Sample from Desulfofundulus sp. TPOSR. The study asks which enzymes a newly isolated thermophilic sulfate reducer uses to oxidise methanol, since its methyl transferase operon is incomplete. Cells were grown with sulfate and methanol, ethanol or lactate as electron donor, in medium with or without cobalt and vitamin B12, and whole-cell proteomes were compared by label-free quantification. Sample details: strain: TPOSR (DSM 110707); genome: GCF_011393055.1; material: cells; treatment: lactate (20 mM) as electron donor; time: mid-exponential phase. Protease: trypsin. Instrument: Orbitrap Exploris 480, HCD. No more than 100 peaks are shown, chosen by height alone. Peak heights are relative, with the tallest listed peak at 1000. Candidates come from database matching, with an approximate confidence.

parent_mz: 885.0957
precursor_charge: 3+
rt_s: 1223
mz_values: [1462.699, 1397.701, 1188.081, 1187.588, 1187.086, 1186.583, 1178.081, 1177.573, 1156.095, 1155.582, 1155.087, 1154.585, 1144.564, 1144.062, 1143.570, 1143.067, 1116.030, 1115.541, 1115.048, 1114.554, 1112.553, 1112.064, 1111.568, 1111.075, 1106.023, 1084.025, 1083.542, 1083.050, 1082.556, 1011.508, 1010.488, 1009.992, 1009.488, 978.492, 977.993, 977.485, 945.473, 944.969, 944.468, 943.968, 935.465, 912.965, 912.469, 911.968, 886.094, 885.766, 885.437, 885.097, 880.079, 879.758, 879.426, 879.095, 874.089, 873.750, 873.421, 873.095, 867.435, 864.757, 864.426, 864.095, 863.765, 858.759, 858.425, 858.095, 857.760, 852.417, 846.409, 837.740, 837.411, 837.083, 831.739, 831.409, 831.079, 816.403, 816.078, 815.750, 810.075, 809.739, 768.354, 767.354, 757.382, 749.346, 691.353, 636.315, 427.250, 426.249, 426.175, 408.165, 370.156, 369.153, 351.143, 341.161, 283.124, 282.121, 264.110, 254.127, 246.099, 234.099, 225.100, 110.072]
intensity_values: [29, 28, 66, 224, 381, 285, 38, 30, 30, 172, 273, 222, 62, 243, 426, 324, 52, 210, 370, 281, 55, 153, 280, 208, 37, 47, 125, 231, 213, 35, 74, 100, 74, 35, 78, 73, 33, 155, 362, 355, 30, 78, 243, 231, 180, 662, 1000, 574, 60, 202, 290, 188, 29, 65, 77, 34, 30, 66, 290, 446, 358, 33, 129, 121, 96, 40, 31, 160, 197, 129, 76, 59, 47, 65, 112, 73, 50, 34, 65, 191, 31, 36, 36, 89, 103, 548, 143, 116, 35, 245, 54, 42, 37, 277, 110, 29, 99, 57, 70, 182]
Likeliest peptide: GSHSGPLMPVSM(ox)QQATPSRFDGPPR
Estimated probability: 90%
Mods: oxidation on M12; Theoretical neutral mass: 2652.2537 Da; Intensity explained: 88%; Bonds covered: 7 of 24; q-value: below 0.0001; Protein match: Fructose-1,6-bisphosphate aldolase/phosphatase (fbp, A0A1M6EZI1); Order not fixed by the main ion series: G1-S2, P6-L7, P9-D21, G22-R25
Ion assignments: 110.07 -> immonium H, 225.10 -> int(SH), 254.13 -> a(3), 264.11 -> b(3)-H2O, 282.12 -> b(3), 283.12 -> b(3) isotope, 341.16 -> a(4), 351.14 -> b(4)-H2O, 369.15 -> b(4), 370.16 -> b(4) isotope, 408.17 -> b(5)-H2O, 426.18 -> b(5), 426.25 -> y(4), 427.25 -> y(4) isotope, 636.32 -> b(7), 749.35 -> b(8)-H2O, 767.35 -> b(8), 768.35 -> b(8) isotope, 837.08 -> y(23)+++, 837.41 -> y(23)+++ isotope, 837.74 -> y(23)+++ 2nd isotope, 863.77 -> parent-CH4SO+++, 864.10 -> parent-CH4SO+++ isotope, 864.43 -> parent-CH4SO+++ 2nd isotope, 864.76 -> parent-CH4SO+++ 3rd isotope, 879.10 -> parent-H2O+++, 879.43 -> parent-H2O+++ isotope, 879.76 -> parent-H2O+++ 2nd isotope, 885.10 -> parent+++, 885.44 -> parent+++ isotope, 885.77 -> parent+++ 2nd isotope, 886.09 -> parent+++ 3rd isotope, 911.97 -> y(17)-CH4SO++, 912.47 -> y(17)-CH4SO++ isotope, 912.97 -> y(17)-CH4SO++ 2nd isotope, 943.97 -> y(17)++, 944.47 -> y(17)++ isotope, 944.97 -> y(17)++ 2nd isotope, 945.47 -> y(17)++ 3rd isotope, 977.49 -> y(18)-CH4SO++, 977.99 -> y(18)-CH4SO++ isotope, 978.49 -> y(18)-CH4SO++ 2nd isotope, 1009.49 -> y(18)++, 1009.99 -> y(18)++ isotope, 1010.49 -> y(18)++ 2nd isotope, 1011.51 -> y(9)-NH3, 1082.56 -> y(20)-CH4SO++, 1083.05 -> y(20)-CH4SO++ isotope, 1111.08 -> y(21)-CH4SO++, 1111.57 -> y(21)-CH4SO++ isotope, 1112.06 -> y(21)-CH4SO++ 2nd isotope, 1114.55 -> y(20)++, 1115.05 -> y(20)++ isotope, 1115.54 -> y(20)++ 2nd isotope, 1143.07 -> y(21)++, 1143.57 -> y(21)++ isotope, 1144.06 -> y(21)++ 2nd isotope, 1144.56 -> y(21)++ 3rd isotope, 1154.59 -> y(22)-CH4SO++, 1155.09 -> y(22)-CH4SO++ isotope, 1155.58 -> y(22)-CH4SO++ 2nd isotope, 1177.57 -> y(22)-H2O++, 1178.08 -> y(22)-H2O++ isotope, 1186.58 -> y(22)++, 1187.09 -> y(22)++ isotope, 1187.59 -> y(22)++ 2nd isotope, 1188.08 -> y(22)++ 3rd isotope